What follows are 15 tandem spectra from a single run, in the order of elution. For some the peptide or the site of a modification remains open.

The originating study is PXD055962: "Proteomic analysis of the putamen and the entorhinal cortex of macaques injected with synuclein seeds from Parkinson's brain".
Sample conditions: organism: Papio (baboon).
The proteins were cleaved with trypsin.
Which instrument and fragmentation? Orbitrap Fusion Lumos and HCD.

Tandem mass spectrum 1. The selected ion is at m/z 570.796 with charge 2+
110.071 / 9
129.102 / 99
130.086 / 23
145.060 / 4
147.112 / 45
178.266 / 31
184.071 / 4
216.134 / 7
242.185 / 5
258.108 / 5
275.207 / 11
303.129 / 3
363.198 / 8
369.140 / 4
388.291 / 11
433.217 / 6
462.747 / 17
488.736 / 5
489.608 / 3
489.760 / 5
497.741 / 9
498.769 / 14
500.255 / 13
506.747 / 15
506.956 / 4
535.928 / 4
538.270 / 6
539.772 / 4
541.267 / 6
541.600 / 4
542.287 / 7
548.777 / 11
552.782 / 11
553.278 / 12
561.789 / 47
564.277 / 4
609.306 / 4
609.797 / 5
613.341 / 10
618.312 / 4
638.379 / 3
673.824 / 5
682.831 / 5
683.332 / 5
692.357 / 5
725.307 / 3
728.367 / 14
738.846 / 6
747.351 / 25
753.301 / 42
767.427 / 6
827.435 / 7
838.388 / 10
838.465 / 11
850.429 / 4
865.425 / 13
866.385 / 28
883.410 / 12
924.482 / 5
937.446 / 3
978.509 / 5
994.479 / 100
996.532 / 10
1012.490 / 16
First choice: GSGTAEVELKK with a sodium ion in place of a proton (+21.982 Da) (unlocalised), highly likely, 90%
Protein match: Pyruvate kinase (PKM, A0A096NMM2)
Peak labels: 994.479 [b10]; 129.102 [y1-H2O]; 561.789 [parent-H2O++]; 147.112 [y1]; 753.301 [b8]; 866.385 [b9]; 130.086 [y1-NH3]; 498.769 [y9++]; 388.291 [y3]; 275.207 [y2]; 838.465 [y7]; 838.388 [a9]; 996.532 [y9]; 497.741 [b10++]; 542.287 [y10++]; 767.427 [y6]; 489.760 [y9-H2O++]; 488.736 [b10-H2O++]; 242.185 [int. LK]; 184.071 [b3-H2O]; 145.060 [b2]; 303.129 [b4]; 725.307 [a8]; 638.379 [y5]

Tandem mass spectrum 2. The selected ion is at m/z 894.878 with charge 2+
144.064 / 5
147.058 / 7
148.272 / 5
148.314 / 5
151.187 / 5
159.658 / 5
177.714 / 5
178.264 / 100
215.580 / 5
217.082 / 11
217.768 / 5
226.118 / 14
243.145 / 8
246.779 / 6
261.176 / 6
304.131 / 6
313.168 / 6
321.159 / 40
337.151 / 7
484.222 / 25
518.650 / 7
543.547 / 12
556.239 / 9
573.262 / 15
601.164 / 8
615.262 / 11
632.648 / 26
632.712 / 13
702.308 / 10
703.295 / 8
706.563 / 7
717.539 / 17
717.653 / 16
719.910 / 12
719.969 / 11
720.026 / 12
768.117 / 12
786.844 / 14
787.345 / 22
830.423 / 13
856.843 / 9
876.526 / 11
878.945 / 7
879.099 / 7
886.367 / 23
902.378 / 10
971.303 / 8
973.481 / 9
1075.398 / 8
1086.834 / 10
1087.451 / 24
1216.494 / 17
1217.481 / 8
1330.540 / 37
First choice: SENKNEGQDATMYC[Propionamide]K, more likely than not, 75%; else something unlisted, less likely, 25%
Peak labels: 321.159 [y2]; 1330.540 [y11]; 484.222 [y3]; 1087.451 [y9]; 886.367 [parent-NH3++]; 787.345 [y6]; 1216.494 [y10]; 573.262 [b5]; 786.844 [y13++]; 615.262 [y4]; 217.082 [b2]; 902.378 [y7]; 702.308 [b6]; 556.239 [b5-NH3]; 304.131 [y2-NH3]

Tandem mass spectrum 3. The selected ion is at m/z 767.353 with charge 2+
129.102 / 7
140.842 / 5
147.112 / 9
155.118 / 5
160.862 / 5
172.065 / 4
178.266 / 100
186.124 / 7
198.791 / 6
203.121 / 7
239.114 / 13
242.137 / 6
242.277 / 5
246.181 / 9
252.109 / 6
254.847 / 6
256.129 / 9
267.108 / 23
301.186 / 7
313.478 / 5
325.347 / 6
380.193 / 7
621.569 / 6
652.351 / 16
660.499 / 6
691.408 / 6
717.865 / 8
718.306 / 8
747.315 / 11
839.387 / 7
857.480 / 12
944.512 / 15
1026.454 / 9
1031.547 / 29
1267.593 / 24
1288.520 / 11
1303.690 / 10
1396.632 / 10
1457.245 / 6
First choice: HELQANC[Carbamidomethyl]YE[Methyl]EVK, about even, 45%; else HELQANC[Carbamidomethyl]YEE[Methyl]VK, about even, 45%; else something unlisted, less likely, 10%
Protein match: Cofilin 1 (A0A096P5B3)
Peak labels (top candidate): 1267.593 [y10]; 267.108 [b2]; 239.114 [a2]; 1288.520 [b10]; 1396.632 [y11]; 246.181 [y2]; 147.112 [y1]; 1026.454 [y8]; 129.102 [y1-H2O]; 380.193 [b3]

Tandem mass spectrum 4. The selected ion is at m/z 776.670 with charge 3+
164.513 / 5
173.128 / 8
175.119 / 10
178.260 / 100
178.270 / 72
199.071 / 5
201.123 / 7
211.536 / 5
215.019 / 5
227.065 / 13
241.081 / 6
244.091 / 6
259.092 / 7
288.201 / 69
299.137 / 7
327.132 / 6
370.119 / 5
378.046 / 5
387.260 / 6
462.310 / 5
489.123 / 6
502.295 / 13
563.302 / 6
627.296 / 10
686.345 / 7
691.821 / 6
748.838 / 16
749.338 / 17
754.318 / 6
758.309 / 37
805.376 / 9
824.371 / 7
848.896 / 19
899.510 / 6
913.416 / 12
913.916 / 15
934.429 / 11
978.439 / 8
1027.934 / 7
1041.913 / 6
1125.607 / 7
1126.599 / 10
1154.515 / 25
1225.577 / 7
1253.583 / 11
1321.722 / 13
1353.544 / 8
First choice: not identified

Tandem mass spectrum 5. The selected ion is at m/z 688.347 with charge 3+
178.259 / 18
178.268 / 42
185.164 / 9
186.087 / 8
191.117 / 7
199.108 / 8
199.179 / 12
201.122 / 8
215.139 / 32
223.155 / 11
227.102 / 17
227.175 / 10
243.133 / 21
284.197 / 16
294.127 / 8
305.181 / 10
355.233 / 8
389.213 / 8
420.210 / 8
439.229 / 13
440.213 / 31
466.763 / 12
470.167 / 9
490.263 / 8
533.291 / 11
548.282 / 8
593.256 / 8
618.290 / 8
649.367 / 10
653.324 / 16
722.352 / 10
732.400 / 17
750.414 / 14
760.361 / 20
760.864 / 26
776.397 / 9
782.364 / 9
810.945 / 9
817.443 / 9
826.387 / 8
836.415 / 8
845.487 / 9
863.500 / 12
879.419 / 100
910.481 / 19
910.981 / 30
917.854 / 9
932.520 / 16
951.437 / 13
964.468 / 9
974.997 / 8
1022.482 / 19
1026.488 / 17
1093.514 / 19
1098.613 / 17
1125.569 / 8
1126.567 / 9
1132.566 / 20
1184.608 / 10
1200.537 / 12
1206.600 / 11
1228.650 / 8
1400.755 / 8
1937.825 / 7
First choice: ITHSPLTIC[Propionamide]FPEYTGANK, highly likely, 90%
Calculated monoisotopic mass: 2062.0194 Da
Share of listed intensity explained: 34%
Protein match: Guanine nucleotide-binding protein G(i) subunit alpha-2 (GNAI2, A0A096MUH7)
Stretches of unproven order: I1-T2, H3-S4, P5-L6, G15-K18
Peak labels: 879.419 [y8]; 215.139 [b2]; 440.213 [y8++]; 732.400 [b7-H2O]; 1026.488 [y9]; 653.324 [y6]; 750.414 [b7]; 439.229 [b4]; 863.500 [b8]; 1200.537 [y10]; 1184.608 [b10]; 649.367 [b6]; 782.364 [y7]; 845.487 [b8-H2O]; 389.213 [y4]; 490.263 [y5]

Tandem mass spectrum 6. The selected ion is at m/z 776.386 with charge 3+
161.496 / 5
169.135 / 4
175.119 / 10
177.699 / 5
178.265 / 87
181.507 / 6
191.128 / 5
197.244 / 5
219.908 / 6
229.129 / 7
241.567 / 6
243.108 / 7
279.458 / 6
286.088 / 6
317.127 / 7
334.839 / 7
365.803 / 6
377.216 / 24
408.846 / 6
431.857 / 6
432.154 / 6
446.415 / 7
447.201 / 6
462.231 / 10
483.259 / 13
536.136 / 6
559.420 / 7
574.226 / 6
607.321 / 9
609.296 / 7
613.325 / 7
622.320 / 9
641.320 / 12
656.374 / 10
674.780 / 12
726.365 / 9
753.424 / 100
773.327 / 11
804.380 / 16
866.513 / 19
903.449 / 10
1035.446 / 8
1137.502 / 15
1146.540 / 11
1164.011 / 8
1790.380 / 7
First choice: AAC[Propionamide]QEAQEFGNQLIPPNAQVK, about even, 40%; else something unlisted, about even, 60%
Peak labels: 753.424 [y7]; 377.216 [y7++]; 866.513 [y8]; 773.327 [b7]; 656.374 [y6]; 607.321 [int. PPNAQV]; 317.127 [b3]; 432.154 [int. C[Propionamide]QE]; 447.201 [int. FGNQ]; 574.226 [b5]

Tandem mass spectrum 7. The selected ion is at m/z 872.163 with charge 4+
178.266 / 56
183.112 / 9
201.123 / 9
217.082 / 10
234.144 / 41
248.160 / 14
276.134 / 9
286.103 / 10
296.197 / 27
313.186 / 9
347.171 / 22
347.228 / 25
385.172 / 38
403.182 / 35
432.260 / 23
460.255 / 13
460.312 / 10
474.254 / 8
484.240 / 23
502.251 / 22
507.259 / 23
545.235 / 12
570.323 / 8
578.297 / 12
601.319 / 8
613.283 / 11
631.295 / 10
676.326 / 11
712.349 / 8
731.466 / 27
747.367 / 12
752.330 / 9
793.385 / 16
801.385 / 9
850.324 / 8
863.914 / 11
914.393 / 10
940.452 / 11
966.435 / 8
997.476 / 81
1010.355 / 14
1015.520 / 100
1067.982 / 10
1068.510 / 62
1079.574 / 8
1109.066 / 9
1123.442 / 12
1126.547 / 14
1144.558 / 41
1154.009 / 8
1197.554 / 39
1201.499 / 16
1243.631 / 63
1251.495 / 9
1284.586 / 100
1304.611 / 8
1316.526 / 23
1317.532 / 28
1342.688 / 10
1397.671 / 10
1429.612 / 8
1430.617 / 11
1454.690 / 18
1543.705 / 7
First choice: not identified

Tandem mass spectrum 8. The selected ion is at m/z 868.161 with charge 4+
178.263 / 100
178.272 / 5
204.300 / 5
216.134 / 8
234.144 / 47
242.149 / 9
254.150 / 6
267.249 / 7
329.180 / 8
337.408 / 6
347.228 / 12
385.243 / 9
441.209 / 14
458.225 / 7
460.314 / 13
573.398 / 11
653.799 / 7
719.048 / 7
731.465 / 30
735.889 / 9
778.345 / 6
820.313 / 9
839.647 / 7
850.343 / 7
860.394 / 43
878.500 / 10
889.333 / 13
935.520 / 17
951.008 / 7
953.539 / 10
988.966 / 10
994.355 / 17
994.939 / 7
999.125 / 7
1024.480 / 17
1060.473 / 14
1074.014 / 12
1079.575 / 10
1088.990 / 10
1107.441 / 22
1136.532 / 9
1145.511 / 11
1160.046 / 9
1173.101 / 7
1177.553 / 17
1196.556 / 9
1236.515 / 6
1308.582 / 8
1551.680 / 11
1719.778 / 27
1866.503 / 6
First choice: KEAESC[Carbamidomethyl]DC[Propionamide]LQGFQLTHSLGGGTGSGM[Oxidation]GTLLISK, less likely, 20%; else KEAESC[Carbamidomethyl]DC[Propionamide]LQGFQLTHSLGGGTGSGM[Oxidation]GTLLLSK, less likely, 20%; else something unlisted, about even, 60%
Peak labels (top candidate): 234.144 [y2]; 731.465 [y7]; 1107.441 [b9]; 935.520 [y9]; 994.355 [b8]; 460.314 [y4]; 347.228 [y3]; 1145.511 [b21++]; 573.398 [y5]; 1079.575 [y11]; 878.500 [y8]; 820.313 [b7]; 385.243 [int. GTLL]; 216.134 [y2-H2O]; 329.180 [b3]; 458.225 [b4]; 1173.101 [y24-H2O++]

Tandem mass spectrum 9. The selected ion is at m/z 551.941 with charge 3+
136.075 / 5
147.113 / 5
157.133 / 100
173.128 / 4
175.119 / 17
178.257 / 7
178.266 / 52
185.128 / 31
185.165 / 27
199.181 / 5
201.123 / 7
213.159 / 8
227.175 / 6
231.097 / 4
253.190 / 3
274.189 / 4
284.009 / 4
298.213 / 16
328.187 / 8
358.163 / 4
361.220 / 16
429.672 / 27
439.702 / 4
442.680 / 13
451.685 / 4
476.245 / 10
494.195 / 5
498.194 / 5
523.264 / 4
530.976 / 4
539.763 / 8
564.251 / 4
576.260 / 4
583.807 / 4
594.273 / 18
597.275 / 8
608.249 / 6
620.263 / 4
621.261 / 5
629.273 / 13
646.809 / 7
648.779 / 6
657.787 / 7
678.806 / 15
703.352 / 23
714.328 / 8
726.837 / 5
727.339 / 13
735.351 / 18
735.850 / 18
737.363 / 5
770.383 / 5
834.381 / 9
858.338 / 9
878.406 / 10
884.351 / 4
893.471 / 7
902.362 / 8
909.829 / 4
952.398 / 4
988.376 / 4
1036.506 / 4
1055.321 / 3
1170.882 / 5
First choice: AILVDLEPGTM[Oxidation]DSVR + a sodium ion in place of a proton (+21.982 Da) (site open), highly likely, 90%
Peak labels: 157.133 [a2]; 185.128 [b2]; 703.352 [y13-CH4SO++]; 735.850 [y13++ isotope]; 735.351 [y13++]; 175.119 [y1]; 298.213 [b3]; 361.220 [y3]; 678.806 [y12++]; 629.273 [y11++]; 878.406 [y8]; 476.245 [y4]; 597.275 [y11-CH4SO++]; 646.809 [y12-CH4SO++]; 726.837 [y13-NH3++]; 439.702 [y8++]; 620.263 [y11-H2O++]; 274.189 [y2]

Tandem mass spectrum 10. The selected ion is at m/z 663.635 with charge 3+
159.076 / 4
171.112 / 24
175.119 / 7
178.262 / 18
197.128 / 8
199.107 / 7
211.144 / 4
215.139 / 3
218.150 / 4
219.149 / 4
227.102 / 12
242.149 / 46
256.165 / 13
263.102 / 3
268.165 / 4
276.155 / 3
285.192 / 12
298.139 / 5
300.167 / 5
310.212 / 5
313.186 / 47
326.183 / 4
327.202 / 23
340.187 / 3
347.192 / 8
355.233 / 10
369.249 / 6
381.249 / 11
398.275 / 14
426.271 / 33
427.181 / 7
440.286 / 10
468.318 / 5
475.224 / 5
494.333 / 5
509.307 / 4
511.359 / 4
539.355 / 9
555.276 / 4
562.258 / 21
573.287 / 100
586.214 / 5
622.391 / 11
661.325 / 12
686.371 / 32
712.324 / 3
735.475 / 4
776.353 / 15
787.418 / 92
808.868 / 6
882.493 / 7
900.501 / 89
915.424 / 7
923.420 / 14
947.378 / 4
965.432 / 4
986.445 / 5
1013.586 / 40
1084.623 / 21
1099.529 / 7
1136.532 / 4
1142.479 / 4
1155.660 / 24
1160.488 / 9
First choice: GTGGVDTAAVGGVFDVSNADR plus an aluminium ion in place of three protons (+23.958 Da), site not determined, about even, 40%; else something unlisted, about even, 60%
Peak labels: 562.258 [y5]; 661.325 [y6]; 1160.488 [y11]; 175.119 [y1]; 475.224 [y4]; 159.076 [b2]; 1142.479 [y11-H2O]; 947.378 [y8]; 712.324 [b9-H2O]

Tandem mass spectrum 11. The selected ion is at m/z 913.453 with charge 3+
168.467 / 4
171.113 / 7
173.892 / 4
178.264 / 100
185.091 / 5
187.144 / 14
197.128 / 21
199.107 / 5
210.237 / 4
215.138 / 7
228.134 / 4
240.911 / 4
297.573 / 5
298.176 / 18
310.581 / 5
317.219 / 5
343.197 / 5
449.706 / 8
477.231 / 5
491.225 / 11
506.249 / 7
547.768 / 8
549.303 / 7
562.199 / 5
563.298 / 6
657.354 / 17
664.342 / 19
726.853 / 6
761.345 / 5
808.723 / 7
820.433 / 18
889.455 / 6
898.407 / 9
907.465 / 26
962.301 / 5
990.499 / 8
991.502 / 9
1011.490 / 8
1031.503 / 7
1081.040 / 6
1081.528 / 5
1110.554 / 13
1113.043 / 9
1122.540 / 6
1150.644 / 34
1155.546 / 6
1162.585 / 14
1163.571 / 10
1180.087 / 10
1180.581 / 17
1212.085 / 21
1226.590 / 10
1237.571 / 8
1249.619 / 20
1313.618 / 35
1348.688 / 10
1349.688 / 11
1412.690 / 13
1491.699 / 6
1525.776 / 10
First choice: LTTPTYGDLNHLVSATM[Oxidation]SGVTTC[Carbamidomethyl]LR[Methyl], highly likely, 85%; else something unlisted, less likely, 15%
Calculated monoisotopic mass: 2737.3415 Da
Share of listed intensity explained: 52%
Stretches of unproven order: L1-T2, G7-H11, T16-M17, G19-V20, T22-R25
Peak labels: 1313.618 [y12]; 907.465 [y8]; 1212.085 [y22++]; 197.128 [b2-H2O]; 1249.619 [y12-CH4SO]; 664.342 [y5]; 298.176 [b3-H2O]; 820.433 [y7]; 1180.581 [y22-CH4SO++ isotope]; 187.144 [a2]; 1162.585 [y11-CH4SO]; 1412.690 [y13]; 1349.688 [y13-CH4SO isotope]; 1180.087 [y22-CH4SO++]; 1525.776 [y14]; 1163.571 [y21++]; 1348.688 [y13-CH4SO]; 1226.590 [y11]; 991.502 [y9-CH4SO isotope]; 1113.043 [y20++]; 990.499 [y9-CH4SO]; 1031.503 [y19++]; 215.138 [b2]; 1155.546 [y10]; 563.298 [y4]; 1081.040 [y20-CH4SO++]; 889.455 [y8-H2O]

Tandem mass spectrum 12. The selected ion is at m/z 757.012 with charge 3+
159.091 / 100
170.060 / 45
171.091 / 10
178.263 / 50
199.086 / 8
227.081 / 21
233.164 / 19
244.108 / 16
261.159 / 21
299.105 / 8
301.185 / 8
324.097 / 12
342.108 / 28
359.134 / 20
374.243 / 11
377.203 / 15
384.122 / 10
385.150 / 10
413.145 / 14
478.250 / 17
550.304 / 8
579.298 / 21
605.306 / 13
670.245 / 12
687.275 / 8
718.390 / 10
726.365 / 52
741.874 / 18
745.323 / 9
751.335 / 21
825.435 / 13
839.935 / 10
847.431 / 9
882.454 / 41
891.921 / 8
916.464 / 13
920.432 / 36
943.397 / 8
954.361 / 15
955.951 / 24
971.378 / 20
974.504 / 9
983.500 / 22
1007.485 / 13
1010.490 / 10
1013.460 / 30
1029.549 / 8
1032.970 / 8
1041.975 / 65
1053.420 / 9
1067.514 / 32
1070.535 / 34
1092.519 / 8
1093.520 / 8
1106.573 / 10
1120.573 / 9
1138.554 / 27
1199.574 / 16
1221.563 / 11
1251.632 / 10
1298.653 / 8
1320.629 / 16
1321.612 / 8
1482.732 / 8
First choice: WGDAGAEYVVESTGVFTTTEK + a sodium ion in place of a proton (+21.982 Da) (site open), highly likely, 90%
Peak labels: 159.091 [immonium W]; 1041.975 [y20++]; 726.365 [y6]; 882.454 [y8]; 920.432 [y17++]; 1070.535 [y10]; 1013.460 [y19++]; 955.951 [y18++]; 983.500 [y9]; 751.335 [parent-NH3+++]; 579.298 [y5]; 971.378 [b9]; 359.134 [b3]; 478.250 [y4]; 1199.574 [y11]; 244.108 [b2]; 377.203 [y3]; 825.435 [y7]; 891.921 [y16++]; 1032.970 [y20-H2O++]; 1298.653 [y12]

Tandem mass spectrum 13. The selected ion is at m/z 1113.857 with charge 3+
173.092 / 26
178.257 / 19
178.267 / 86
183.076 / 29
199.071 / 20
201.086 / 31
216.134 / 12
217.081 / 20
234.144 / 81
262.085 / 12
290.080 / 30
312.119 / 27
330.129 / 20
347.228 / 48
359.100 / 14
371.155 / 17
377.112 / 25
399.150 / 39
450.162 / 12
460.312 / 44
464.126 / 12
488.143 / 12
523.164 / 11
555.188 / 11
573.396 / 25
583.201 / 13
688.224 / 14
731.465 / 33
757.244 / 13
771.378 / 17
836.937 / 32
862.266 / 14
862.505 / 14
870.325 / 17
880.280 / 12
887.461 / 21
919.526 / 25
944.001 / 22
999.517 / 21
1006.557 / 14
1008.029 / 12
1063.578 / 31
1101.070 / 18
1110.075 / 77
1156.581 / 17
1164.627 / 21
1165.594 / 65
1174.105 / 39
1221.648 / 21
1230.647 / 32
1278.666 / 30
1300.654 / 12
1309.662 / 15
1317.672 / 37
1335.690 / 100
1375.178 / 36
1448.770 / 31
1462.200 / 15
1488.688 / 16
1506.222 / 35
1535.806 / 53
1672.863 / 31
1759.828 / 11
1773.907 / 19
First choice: EAESC[Carbamidomethyl]DWLQGFQLTHSLGGGTGSGMGTLLLSK at M+2, highly likely, 85%; else something unlisted, less likely, 15%
Calculated monoisotopic mass: 3336.5755 Da
Share of listed intensity explained: 72%
Protein match: Tubulin beta chain (A0A096NZQ6)
Stretches of unproven order: E1-A2, S4-W7, G10-F11, G26-T27, S31-K32
Peak labels: 1335.690 [y15]; 234.144 [y2]; 1110.075 [y23++]; 1165.594 [y24-NH3++]; 1535.806 [y17]; 347.228 [y3]; 460.312 [y4]; 1174.105 [y24++]; 399.150 [b4-H2O]; 1317.672 [y15-H2O]; 731.465 [y7]; 836.937 [y18++]; 1230.647 [y25++]; 1448.770 [y16]; 1672.863 [y18]; 201.086 [b2]; 1063.578 [y11]; 1278.666 [y14]; 183.076 [b2-H2O]; 312.119 [b3-H2O]; 173.092 [a2]; 573.396 [y5]; 919.526 [y9]; 377.112 [int. ESC[Carbamidomethyl]]; 944.001 [y20++]; 887.461 [y19++]; 1221.648 [y13]; 999.517 [y21-NH3++]; 1164.627 [y12]; 199.071 [int. ES-H2O]; 330.129 [b3]; 217.081 [int. ES]; 1773.907 [y19]; 1101.070 [y23-H2O++]; 862.505 [y8]; 1006.557 [y10]; 359.100 [int. ESC[Carbamidomethyl]-H2O]; 216.134 [y2-H2O]; 1008.029 [y21++]

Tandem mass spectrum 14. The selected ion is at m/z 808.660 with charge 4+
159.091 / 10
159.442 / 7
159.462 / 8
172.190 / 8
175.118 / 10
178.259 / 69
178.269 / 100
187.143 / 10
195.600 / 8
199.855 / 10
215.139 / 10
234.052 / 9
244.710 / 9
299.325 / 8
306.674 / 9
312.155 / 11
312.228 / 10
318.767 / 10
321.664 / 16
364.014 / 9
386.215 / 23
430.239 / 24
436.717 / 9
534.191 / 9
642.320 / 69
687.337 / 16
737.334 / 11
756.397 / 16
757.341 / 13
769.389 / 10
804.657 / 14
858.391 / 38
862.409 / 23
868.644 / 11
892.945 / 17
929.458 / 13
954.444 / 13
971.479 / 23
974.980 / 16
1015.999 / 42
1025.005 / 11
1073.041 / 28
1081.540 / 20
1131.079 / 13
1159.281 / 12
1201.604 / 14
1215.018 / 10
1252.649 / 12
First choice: NRPTSISWDGLDSGK[Carbamidomethyl]LYTLVLTDPDAPSR, less likely, 30%; else something unlisted, more likely than not, 70%
Peak labels: 642.320 [y6]; 1015.999 [b18-H2O++]; 858.391 [y8]; 1073.041 [b19-NH3++]; 430.239 [y4]; 971.479 [y9]; 1081.540 [b19++]; 892.945 [b16++]; 321.664 [y6++]; 756.397 [b7]; 1131.079 [b20++]; 757.341 [y7]; 954.444 [y9-NH3]; 1025.005 [b18++]; 175.118 [y1]; 215.139 [int. TL]; 187.143 [int. TL-CO]; 159.091 [immonium W]

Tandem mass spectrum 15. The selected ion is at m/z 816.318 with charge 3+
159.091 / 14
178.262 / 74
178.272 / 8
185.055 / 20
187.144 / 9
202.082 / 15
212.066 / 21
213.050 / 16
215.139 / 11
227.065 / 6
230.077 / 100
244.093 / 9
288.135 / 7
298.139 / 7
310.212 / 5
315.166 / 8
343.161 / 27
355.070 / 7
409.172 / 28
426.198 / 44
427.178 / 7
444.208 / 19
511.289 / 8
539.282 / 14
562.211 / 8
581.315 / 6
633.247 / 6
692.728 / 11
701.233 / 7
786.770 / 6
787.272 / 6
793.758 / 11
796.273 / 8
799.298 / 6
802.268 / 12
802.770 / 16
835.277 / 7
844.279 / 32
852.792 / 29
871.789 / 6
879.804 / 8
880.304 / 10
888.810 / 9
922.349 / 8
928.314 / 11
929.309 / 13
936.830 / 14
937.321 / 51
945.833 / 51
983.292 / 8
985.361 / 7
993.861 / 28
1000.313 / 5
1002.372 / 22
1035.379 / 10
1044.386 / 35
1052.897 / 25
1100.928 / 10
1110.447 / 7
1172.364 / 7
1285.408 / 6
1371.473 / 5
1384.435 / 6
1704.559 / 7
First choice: DNLTLWTSDTQGDEAEAGEGGEN + a calcium ion in place of two protons (+37.947 Da) (site open), about even, 40%; else something unlisted, about even, 60%
Peak labels: 230.077 [b2]; 426.198 [b4-H2O]; 343.161 [b3]; 212.066 [b2-H2O]; 444.208 [b4]; 213.050 [b2-NH3]; 202.082 [a2]; 539.282 [b5-H2O]; 159.091 [immonium W]; 244.093 [y2-H2O]; 562.211 [y6]; 983.292 [y10-NH3]; 315.166 [a3]; 427.178 [b4-NH3]; 1172.364 [y12]; 1384.435 [y14-NH3]; 633.247 [y7]; 1000.313 [y10]